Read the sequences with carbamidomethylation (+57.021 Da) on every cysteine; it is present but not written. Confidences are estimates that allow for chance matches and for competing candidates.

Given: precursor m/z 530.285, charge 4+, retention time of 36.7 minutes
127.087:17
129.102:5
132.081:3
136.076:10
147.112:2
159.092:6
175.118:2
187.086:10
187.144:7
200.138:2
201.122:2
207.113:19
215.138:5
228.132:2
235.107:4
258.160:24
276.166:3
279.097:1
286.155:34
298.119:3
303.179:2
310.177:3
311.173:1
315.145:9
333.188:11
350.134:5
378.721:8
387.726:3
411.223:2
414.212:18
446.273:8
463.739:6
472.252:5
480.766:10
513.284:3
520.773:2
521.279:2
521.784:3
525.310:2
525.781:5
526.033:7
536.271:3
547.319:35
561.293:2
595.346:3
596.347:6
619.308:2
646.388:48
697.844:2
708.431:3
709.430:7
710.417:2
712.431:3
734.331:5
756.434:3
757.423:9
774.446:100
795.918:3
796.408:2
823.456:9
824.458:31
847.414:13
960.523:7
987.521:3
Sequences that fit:
#1 QGLTKPVSWQDLTKPEYK, high
Modifications: none | Calculated monoisotopic mass: 2117.1157 Da | Explained intensity: 8% | Bond coverage: 6 of 17 | Neutral mass: 2117.111 Da | Order not fixed by the main ion series: Q1-K5, P6-V7, S8-W9, Q10-K14, P15-E16
Peak labels: y1-H2O = 129.102; immonium Y = 136.076; y1 = 147.112; immonium W = 159.092; y2 = 310.177; precursor-H2O 4+ = 525.781; precursor-NH3 4+ = 526.033; y4 = 536.271; y9 2+ = 561.293; y11 2+ = 697.844; y13 2+ = 795.918

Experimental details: The digest was prepared with trypsin. Instrument: LTQ Orbitrap Elite; fragmentation: HCD.